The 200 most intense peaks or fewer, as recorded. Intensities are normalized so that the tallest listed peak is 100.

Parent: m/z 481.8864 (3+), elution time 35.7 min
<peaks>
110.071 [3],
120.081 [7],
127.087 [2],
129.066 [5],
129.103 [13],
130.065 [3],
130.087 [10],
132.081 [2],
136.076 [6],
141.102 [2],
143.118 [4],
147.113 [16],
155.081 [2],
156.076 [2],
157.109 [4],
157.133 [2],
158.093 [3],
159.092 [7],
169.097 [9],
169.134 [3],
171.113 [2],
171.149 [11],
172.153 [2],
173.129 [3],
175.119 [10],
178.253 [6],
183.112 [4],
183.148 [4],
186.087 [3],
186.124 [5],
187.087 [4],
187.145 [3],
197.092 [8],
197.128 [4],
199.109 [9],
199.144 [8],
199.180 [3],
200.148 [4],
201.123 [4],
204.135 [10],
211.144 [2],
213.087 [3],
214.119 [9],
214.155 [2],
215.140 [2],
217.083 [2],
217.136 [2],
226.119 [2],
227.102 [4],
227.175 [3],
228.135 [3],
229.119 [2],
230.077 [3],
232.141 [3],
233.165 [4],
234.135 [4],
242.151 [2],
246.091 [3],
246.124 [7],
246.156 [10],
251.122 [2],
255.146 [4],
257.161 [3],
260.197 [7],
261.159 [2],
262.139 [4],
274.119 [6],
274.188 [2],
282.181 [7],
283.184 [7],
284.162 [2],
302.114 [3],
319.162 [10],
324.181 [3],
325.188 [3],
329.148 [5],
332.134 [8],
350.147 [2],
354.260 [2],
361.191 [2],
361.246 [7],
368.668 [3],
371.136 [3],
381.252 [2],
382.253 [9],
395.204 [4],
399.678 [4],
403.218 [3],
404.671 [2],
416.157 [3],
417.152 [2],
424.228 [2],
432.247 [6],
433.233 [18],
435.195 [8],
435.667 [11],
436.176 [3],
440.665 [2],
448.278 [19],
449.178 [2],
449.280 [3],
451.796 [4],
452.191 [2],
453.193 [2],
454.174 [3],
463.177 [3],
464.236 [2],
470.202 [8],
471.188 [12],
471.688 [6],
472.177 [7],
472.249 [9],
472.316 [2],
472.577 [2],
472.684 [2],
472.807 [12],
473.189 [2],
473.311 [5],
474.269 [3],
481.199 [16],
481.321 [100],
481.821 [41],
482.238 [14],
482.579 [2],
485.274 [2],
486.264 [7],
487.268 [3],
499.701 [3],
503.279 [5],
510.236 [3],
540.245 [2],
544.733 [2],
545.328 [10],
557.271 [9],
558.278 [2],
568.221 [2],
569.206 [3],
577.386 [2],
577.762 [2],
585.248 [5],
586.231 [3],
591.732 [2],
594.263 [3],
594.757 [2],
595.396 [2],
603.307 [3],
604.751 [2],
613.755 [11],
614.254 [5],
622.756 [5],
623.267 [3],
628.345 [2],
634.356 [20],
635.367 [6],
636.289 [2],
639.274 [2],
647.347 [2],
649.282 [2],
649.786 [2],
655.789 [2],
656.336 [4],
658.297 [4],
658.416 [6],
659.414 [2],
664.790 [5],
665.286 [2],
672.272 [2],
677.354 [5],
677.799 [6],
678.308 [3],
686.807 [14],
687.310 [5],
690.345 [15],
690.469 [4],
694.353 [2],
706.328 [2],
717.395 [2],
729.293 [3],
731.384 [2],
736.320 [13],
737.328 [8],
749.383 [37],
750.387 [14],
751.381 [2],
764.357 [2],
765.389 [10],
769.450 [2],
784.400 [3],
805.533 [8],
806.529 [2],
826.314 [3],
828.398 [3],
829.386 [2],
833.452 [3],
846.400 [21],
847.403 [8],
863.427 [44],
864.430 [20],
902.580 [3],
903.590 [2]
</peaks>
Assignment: AGGAVPTAYDQIDK and a calcium ion in place of two protons (+37.947 Da), position not fixed by the fragments
Estimated probability: 0.40
Next best: something unlisted [0.60]
Observed mass: 1442.637 Da
Peak assignments: 147.113 [y1] | 262.139 [y2] | 503.279 [y4] | 544.733 [y9^2] | 594.263 [y10^2] | 658.297 [y12^2] | 686.807 [y13^2] | 129.066 [b2] | 186.087 [b3] | 129.103 [y1-H2O] | 130.087 [y1-NH3] | 485.274 [y4-H2O] | 677.799 [y13-H2O^2] | 158.093 [a3] | 136.076 [immonium Y] | 687.310 [y13^2 iso1]

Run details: The specimen is from Moorella thermoacetica ATCC 39073. Sample conditions: strain: ATCC 39073. Cleavage enzyme: trypsin. Fragmentation was carried out by HCD, with Orbitrap Fusion Lumos as the instrument.